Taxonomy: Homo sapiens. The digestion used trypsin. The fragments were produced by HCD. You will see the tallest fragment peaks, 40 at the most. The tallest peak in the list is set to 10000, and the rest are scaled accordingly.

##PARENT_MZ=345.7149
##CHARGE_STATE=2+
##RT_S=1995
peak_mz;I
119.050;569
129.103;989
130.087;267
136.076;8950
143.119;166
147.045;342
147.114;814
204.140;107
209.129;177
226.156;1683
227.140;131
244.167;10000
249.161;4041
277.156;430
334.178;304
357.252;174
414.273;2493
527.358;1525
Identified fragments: 147.114 [y1] | 244.167 [y2] | 357.252 [y3] | 414.273 [y4] | 527.358 [y5] | 277.156 [b2] | 334.178 [b3] | 129.103 [y1-H2O] | 130.087 [y1-NH3] | 226.156 [y2-H2O] | 227.140 [y2-NH3] | 249.161 [a2] | 136.076 [Imm-Y]
Proposed peptide: YLGIPK, 99%
PTMs: none
Chemical formula: C34H55N7O8
Theoretical neutral mass: 689.4112 Da
Mass error: +5.8 ppm
Explained intensity: 96%
Source protein: Protein-arginine deiminase type-1 (PADI1, Q9ULC6)
Species: Homo sapiens
Precursor neutral mass: 689.415 Da
Residues the ladder does not order: none